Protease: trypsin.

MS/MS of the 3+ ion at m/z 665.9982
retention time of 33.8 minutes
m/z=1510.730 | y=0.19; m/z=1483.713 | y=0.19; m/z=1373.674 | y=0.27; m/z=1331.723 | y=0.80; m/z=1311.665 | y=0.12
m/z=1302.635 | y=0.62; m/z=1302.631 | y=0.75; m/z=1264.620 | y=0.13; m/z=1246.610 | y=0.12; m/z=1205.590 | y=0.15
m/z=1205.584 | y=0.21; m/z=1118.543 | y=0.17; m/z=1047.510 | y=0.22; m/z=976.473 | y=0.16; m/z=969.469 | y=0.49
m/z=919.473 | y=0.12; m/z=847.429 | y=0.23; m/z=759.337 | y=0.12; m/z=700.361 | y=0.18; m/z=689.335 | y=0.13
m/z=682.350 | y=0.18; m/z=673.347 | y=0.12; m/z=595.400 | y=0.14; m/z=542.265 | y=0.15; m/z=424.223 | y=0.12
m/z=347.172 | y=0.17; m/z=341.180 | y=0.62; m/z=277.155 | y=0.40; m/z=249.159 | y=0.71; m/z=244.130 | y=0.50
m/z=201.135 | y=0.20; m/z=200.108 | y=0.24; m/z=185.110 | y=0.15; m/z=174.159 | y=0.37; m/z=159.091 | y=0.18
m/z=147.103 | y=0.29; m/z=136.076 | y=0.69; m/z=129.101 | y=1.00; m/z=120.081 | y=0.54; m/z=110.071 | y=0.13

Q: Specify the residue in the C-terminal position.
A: Lysine (K)

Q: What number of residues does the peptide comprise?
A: 18 residues in total.

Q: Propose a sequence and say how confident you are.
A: LYFAQAPSAAEFHTESVK
Conf.: secure, 99%
Other candidates: none in contention

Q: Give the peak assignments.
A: y6 = 700.361, y7 = 847.429, y8 = 976.473, y9 = 1047.510, y10 = 1118.543, y11 = 1205.584, y12 = 1302.631, y13 = 1373.674, b2 = 277.155, b3 = 424.223, y1-H2O = 129.101, y6-H2O = 682.350, y14-H2O = 1483.713, a2 = 249.159, int(FAQ) = 347.172, Imm-H = 110.071, Imm-F = 120.081, Imm-Y = 136.076

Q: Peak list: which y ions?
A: y6, y7, y8, y9, y10, y11, y12 and y13.

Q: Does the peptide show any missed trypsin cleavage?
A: No site was missed.

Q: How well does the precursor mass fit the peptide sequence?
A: The calculated m/z equals 665.9985; accordingly, the error equals -0.5 ppm.